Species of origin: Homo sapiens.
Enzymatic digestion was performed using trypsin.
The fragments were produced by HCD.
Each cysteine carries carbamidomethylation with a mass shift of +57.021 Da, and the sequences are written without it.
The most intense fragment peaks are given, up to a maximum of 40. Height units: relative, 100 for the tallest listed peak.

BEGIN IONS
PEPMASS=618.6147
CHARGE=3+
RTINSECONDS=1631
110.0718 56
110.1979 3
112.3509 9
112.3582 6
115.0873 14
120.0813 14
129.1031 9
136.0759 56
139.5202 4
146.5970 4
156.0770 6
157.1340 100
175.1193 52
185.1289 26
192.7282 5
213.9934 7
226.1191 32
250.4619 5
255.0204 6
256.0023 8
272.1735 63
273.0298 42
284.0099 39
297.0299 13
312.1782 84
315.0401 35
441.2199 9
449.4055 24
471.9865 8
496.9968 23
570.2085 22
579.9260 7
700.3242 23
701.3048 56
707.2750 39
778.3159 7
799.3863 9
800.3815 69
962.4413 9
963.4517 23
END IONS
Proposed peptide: ALPQNDDHYVMQ(+0.98)EHR (very likely); ALPQN(+0.98)DDHYVMQEHR (long shot)
Mods: deamidation on Q12
Chemical formula: C78H116N24O27S
Theoretical neutral mass: 1852.8162 Da
Error: +3.2 ppm
Matched intensity: 50%
Source protein: Activated CDC42 kinase 1 (TNK2, Q07912)
Location: 276-290
Species: Homo sapiens
Order taken from the database: A1-L2, P3-V10, M11-Q12
Identified fragments, assuming the first: a2 (157.13), y2 (312.18), y5 (701.30), immonium H (110.07), immonium Y (136.08), y1 (175.12), internal-PQNDDH (707.28), internal-PQ (226.12), b2 (185.13), y3 (441.22), y12-NH3++ (778.32)